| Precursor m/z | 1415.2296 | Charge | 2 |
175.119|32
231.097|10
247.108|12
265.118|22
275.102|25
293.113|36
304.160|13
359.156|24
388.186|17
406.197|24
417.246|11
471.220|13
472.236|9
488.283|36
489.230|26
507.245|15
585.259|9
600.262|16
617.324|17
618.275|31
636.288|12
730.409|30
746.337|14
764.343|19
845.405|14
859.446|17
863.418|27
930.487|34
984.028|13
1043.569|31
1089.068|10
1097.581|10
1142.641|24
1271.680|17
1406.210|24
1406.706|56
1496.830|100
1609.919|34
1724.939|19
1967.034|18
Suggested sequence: [Acetyl]-SYLTEQVNQDLPKEVLAELEALER [fairly high]
PTMs: acetylation on the N-terminus; Molecular formula: C124H201N31O44; Precursor mass error: +0.1 ppm; Explained intensity: 96%; Bond coverage: 20 of 23; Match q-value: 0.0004; Protein: Phosphoenolpyruvate carboxykinase [GTP], mitochondrial (PCK2, Q16822); Position in protein: 612-635; Neutral mass: 2828.445 Da
Interpreted peaks: {"175.12": "y(1)", "231.10": "int. TE", "265.12": "a(2)", "275.10": "b(2)-H2O", "293.11": "b(2)", "304.16": "y(2)", "359.16": "int. TEQ", "388.19": "b(3)-H2O", "406.20": "b(3)", "417.25": "y(3)", "471.22": "int. EQVN", "472.24": "int. LTEQ", "488.28": "y(4)", "489.23": "b(4)-H2O", "507.25": "b(4)", "617.32": "y(5)", "618.28": "b(5)-H2O", "636.29": "b(5)", "730.41": "y(6)", "746.34": "b(6)-H2O", "764.34": "b(6)", "845.41": "b(7)-H2O", "859.45": "y(7)", "863.42": "b(7)", "930.49": "y(8)", "984.03": "y(17)++", "1043.57": "y(9)", "1089.07": "y(19)-NH3++", "1097.58": "y(19)++", "1142.64": "y(10)", "1271.68": "y(11)", "1406.21": "precursor-H2O++", "1406.71": "precursor-NH3++", "1496.83": "y(13)", "1609.92": "y(14)", "1724.94": "y(15)", "1967.03": "y(17)"}

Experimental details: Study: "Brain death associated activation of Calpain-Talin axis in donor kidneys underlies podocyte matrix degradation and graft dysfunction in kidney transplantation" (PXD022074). Organism(s): Homo sapiens. Experimental condition: run type: fraction series; material: kidney cortex biopsy, pooled; fraction: gel slice 11. Digested with trypsin. The spectra were recorded on Q Exactive HF.